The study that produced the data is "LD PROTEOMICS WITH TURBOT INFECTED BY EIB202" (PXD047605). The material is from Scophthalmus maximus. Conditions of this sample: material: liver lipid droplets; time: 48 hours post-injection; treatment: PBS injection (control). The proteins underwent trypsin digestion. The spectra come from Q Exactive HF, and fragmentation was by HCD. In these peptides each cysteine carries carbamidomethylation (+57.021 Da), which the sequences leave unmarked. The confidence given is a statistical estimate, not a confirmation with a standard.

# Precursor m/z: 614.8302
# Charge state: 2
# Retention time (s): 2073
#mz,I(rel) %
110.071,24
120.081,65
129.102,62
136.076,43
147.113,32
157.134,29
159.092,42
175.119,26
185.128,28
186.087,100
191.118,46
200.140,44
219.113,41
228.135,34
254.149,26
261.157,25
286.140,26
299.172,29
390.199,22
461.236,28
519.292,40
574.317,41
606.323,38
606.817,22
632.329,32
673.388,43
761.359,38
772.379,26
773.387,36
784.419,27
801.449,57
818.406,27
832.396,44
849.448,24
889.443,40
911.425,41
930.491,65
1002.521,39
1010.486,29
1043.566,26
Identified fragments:
- 129.102: y1-H2O
- 147.113: y1
- 186.087: b2
- 261.157: y3
- 299.172: b3
- 390.199: y4
- 461.236: y5
- 574.317: y6
- 606.323: precursor-NH3^2
- 673.388: y7
- 784.419: y8-NH3
- 801.449: y8
- 930.491: y9
- 1043.566: y10
Candidate sequences:
#1 ANLEQVLAEGGK (99%)
PTMs: none; Chemical formula: C52H89N15O19; Mass error: -0.1 ppm; Bonds covered: 9 of 11; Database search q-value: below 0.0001